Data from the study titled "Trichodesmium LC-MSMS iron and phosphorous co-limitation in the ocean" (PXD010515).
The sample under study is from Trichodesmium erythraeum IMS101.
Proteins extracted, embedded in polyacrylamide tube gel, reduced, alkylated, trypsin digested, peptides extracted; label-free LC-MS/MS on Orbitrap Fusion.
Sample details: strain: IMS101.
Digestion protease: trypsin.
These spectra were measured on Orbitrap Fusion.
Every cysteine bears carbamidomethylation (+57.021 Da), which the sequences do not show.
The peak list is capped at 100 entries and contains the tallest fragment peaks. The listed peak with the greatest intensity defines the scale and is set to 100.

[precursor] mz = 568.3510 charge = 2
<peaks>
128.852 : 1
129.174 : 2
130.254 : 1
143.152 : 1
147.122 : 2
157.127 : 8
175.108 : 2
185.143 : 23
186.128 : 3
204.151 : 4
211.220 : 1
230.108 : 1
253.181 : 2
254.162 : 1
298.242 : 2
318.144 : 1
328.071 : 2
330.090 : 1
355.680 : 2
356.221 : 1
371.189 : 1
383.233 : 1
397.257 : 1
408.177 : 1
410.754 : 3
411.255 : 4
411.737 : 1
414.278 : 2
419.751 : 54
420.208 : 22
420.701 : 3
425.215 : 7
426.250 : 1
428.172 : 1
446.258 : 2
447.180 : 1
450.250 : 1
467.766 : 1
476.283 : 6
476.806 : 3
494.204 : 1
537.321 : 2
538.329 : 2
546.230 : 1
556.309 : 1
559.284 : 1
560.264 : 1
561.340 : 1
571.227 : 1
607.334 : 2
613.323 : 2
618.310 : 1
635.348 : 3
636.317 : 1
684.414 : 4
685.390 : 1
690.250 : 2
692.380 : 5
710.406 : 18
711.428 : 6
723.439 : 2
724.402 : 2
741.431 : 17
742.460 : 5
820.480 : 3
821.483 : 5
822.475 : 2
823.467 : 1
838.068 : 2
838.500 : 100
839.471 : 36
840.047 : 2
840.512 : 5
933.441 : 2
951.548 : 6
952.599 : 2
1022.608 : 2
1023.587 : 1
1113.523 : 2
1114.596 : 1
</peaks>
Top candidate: LALPGNRPIGK, 99%
Modifications: none | Protein match: Uncharacterized protein (Tery_2613, Q111L6) | Neutral mass: 1134.687 Da | Residues the ladder does not order: N6-R7, P8-K11
Explained peaks: y(4) at 414.278, y(6) +NR at 684.414, y(7) +G at 741.431, y(8) +P at 838.500, y(8)(2+) at 419.751, y(9) +L at 951.548, y(9)(2+) at 476.283, y(10) +A at 1022.608, y(4)-17 at 397.257, y(7)-17 at 724.402, y(8)-17 at 821.483, y(9)-17(2+) at 467.766, int(RP) at 254.162, y(8)-17 iso1 at 822.475, y(8)-17 iso2 at 823.467